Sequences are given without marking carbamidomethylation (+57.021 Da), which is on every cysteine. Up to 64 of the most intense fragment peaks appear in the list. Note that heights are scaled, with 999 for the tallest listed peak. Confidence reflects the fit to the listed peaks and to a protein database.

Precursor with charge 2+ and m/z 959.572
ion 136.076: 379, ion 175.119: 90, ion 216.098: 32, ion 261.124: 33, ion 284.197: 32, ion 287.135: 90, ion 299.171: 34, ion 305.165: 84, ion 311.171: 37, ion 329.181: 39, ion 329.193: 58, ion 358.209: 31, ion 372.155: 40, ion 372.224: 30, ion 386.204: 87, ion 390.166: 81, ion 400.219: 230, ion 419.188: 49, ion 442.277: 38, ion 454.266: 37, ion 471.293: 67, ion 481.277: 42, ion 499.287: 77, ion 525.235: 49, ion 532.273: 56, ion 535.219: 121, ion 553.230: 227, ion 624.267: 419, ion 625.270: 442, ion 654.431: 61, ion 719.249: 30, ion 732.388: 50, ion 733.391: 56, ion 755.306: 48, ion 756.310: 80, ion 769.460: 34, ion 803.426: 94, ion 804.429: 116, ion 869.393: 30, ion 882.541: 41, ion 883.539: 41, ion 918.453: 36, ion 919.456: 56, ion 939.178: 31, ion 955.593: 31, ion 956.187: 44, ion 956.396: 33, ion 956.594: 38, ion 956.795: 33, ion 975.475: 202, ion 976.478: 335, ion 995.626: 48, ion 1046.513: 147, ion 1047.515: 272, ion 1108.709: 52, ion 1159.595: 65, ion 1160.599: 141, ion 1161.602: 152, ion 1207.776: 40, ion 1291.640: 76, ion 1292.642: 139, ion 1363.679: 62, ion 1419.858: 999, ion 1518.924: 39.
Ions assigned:
175.119 y1 +R
329.193 y3 +PG
442.277 y4 +L
654.431 y6 +IV
769.460 y7 +D
882.541 y8 +L
995.626 y9 +I
1108.709 y10 +I
1207.776 y11 +V
1419.858 y13 +PD
1518.924 y14 +V
329.181 b3 +LSQ
400.219 b4 +A
499.287 b5 +V
311.171 b3-H2O
481.277 b5-H2O
372.224 a4
471.293 a5
287.135 internal-SQA
299.171 internal-QAV
386.204 internal-SQAV
883.539 y8 13C
Ranking: {"LSQAVPDVIILDIVLPGR": 0.99}
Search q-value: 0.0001 | Observed mass: 1917.129 Da

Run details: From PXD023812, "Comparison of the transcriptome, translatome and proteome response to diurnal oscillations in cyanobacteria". Source organism: Synechocystis sp. PCC 6803 substr. GT-I. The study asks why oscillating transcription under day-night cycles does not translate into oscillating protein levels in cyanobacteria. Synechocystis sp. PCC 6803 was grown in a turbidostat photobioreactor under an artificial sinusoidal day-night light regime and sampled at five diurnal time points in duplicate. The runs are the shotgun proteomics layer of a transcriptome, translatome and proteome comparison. Conditions of this sample: strain: PCC 6803 substrain GT-I; material: cells; medium: BG-11; setting: turbidostat photobioreactor, artificial day-night light regime, 7% CO2. The proteins were cleaved with trypsin. Fragmentation: HCD; instrument: Q Exactive HF.